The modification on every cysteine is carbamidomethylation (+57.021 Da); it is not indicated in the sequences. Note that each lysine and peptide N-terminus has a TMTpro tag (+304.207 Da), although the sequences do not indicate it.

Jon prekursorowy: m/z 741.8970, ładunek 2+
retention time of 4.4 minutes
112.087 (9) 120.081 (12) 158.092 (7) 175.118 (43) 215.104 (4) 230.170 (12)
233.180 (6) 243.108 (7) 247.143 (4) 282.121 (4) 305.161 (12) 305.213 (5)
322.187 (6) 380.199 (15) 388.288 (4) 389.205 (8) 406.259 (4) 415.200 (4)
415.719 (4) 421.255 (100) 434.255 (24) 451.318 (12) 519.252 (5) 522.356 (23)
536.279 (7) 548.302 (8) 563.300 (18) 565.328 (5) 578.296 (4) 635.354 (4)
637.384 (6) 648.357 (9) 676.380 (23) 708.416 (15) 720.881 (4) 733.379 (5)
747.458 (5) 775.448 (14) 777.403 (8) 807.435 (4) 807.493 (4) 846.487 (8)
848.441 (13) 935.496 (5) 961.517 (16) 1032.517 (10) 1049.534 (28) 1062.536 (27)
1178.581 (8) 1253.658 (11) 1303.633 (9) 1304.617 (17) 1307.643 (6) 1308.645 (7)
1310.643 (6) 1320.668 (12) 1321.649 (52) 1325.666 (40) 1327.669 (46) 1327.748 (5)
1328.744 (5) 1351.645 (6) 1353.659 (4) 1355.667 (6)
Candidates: {"ENQTAVDVFR": "99%"}
PTMs: only the fixed ones | Formula: C58[13C]7H104N16[15N]2O21 | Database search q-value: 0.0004 | Source protein: GTP-binding protein Rheb (RHEB, Q15382) | Organism: Homo sapiens
Assignments:
immonium R-17: 112.087
immonium F: 120.081
y1-17: 158.092
y1: 175.118
int. VD: 215.104
int. NQ: 243.108
int. VF: 247.143
y2-17: 305.161
intact tag: 305.213
y2: 322.187
a1: 406.259
y3: 421.255
b1: 434.255
y4-17: 519.252
y4: 536.279
b2: 548.302
y5: 635.354
a3: 648.357
precursor-17^2+: 733.379
b4: 777.403
y7: 807.435
b5: 848.441
y8: 935.496
y9-17: 1032.517
y9: 1049.534
b7: 1062.536
Another precursor seems to contribute: EELVADAK, charge 2, m/z 741.94; its peaks: y1 451.318, y2 522.356, b2 563.300, y3 637.384, b3 676.380, y4 708.416, b4 775.448, y5 807.493, b5 846.487, b6 961.517

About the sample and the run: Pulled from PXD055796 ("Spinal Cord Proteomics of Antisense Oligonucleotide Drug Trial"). Organism of origin: Homo sapiens. Sample details: run type: fraction series; material: spinal cord tissue; extract: high-pH reversed-phase peptide fraction; fraction: 57. Digestion was done with trypsin. How were the spectra acquired? On Orbitrap Astral, using HCD.